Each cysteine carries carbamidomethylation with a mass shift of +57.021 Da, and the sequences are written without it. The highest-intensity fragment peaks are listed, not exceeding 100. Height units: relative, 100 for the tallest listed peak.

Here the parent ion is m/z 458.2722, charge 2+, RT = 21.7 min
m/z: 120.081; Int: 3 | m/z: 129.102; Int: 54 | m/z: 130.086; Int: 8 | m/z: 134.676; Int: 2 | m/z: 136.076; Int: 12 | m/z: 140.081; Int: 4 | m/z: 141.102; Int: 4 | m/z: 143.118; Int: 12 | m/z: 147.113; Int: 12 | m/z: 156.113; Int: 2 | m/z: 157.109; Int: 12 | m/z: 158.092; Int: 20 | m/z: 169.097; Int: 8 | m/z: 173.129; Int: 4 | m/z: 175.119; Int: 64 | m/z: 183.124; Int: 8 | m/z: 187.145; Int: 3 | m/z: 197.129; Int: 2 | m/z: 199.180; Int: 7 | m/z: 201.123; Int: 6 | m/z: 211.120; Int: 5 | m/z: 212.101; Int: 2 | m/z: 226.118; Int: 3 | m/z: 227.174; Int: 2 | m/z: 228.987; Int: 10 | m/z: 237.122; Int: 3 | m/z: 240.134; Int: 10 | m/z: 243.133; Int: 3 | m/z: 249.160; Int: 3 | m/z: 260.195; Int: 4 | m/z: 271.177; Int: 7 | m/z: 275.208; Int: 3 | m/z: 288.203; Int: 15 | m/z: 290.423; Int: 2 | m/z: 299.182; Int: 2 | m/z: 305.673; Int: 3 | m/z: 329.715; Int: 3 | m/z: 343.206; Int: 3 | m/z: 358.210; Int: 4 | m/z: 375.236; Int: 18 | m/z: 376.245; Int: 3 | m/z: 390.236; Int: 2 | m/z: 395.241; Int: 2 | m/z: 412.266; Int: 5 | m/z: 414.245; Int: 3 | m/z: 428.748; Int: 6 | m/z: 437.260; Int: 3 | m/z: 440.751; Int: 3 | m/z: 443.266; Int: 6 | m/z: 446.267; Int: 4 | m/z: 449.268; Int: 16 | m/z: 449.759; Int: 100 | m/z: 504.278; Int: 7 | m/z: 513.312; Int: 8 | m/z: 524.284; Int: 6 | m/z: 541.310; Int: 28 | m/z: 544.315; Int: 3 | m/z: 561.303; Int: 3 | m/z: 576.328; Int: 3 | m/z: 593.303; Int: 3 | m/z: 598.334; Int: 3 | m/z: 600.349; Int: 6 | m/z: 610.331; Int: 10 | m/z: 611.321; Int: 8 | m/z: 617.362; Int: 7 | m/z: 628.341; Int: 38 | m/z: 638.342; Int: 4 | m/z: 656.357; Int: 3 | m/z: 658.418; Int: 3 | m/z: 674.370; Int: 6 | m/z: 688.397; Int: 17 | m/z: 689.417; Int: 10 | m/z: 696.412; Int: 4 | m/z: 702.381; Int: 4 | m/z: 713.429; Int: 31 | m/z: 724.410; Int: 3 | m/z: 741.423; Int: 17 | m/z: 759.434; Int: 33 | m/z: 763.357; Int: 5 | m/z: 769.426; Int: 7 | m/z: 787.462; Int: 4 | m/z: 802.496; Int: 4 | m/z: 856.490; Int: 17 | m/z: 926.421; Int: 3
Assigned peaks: y1 +R (175.119); y2 +L (288.203); y3 +S (375.236); y4 +E (504.278); y5 +L (617.362); y6 +A (688.397); y7 +A (759.434); b3 +RAA (299.182); b4 +L (412.266); b5 +E (541.310); b6 +S (628.341); b7 +L (741.423); y1-18 (157.109); y1-17 (158.092); y2-17 (271.177); y3-17 (358.210); b2-17 (211.120); b4-17 (395.241); b5-17 (524.284); b6-18 (610.331); b6-18^2 (305.673); a5 (513.312); a6 (600.349); a7 (713.429); precursor-18^2 (449.268); precursor-17^2 (449.759); int SL-28 (173.129); int SL (201.123); int LE (243.133)
Best candidate: RAALESLR (0.95)
Modified residues: none | Theoretical neutral mass: 914.5298 Da | Explained intensity: 61% | Backbone bonds with an ion: 7 of 7 | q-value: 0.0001 | Observed mass: 914.530 Da | Order not shown by the fragments: none

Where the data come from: The sample: organism: Metallosphaera javensis; material: whole cells; treatment: none (host monoculture). Peptides were generated by digestion with trypsin. Instrument = Orbitrap Exploris 480; fragmentation = HCD.